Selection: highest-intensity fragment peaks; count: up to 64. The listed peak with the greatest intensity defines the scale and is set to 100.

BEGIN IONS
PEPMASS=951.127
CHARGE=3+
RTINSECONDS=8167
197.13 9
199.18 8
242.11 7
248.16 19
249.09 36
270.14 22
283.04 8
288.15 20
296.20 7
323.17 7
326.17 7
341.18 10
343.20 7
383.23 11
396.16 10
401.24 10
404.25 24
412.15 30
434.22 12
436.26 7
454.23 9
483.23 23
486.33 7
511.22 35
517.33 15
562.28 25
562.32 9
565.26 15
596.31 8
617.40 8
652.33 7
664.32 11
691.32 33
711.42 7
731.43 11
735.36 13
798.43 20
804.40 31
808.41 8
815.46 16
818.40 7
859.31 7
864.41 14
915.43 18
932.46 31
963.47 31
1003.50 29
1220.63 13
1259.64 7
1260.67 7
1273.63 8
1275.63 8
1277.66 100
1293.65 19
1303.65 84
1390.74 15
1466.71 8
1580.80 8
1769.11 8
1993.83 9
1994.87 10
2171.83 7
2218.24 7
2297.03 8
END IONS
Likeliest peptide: NTGELFAQAPVEQYPGSVVEAVTDSSR (90%)
Chemical formula: C123H191N33O45
Explained intensity: 26%
Bonds covered: 8 of 26
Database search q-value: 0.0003
Organism: Sparus aurata
Neutral mass: 2850.359 Da
Order taken from the database: N1-A9, P10-Q13, P15-V18, T23-R27
Marked peaks: PGS internal 242.11, PVE internal 326.17, PGSV internal 341.18, GSVV internal 343.20, PVEQ internal 454.23, y5 565.26, y13^2+ 652.33, y6 664.32, y7 735.36, y8 864.41, b9-NH3 915.43, b9 932.46, y9 963.47, y13 1303.65, y14 1466.71
Probable second peptide in the scan: SSILLDVKPWDDETDMAQLEQC[Carbamidomethyl]VR/3 at m/z 950.12, with b3 288.15, b4 401.24, y3 434.22, y4 562.28, y5 691.32, y6 804.40, y8 1003.50

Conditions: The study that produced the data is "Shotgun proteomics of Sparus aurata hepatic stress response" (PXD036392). Derived from Sparus aurata. Experimental condition: material: liver; trial: overcrowding; time: 54 days. Digested with trypsin. The mass spectrometer was Q Exactive.